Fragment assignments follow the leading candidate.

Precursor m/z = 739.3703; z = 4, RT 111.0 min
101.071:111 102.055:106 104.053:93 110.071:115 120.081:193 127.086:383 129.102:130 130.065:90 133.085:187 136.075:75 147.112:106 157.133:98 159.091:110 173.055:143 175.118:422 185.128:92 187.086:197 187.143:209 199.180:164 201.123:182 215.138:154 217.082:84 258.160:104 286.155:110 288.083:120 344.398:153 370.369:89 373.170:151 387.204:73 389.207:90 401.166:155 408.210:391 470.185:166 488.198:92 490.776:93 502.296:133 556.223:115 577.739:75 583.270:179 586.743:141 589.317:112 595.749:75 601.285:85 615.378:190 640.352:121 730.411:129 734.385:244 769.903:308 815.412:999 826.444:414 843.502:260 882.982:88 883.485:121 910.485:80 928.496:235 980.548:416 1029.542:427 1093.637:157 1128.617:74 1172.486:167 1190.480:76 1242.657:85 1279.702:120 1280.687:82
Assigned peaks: 101.071 = imm Q; 102.055 = imm E; 104.053 = imm M; 110.071 = imm H; 159.091 = imm W; 175.118 = y1; 258.160 = a2; 286.155 = b2; 387.204 = b3; 389.207 = y3; 490.776 = y8++; 502.296 = y4; 615.378 = y5; 640.352 = y11++; 730.411 = y6; 734.385 = y13++; 769.903 = y14++; 826.444 = y15++; 843.502 = y7; 882.982 = y16++; 883.485 = y16++ isotope; 980.548 = y8; 1093.637 = y9; 1172.486 = b10-H2O; 1190.480 = b10; 1279.702 = y11
Likeliest peptide: VWTDEESNQTIIAGMGELHLDIIVDR
Est. probability: 99%
Modified residues: none | Mass error: +1.0 ppm | Explained intensity: 40% | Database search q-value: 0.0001 | Order taken from the database: V1-W2, D4-T10, G14-M15, G16-E17, V24-D25

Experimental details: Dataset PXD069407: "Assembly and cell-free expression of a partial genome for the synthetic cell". The enzyme used for digestion was trypsin. For these measurements the instrument was Q Exactive.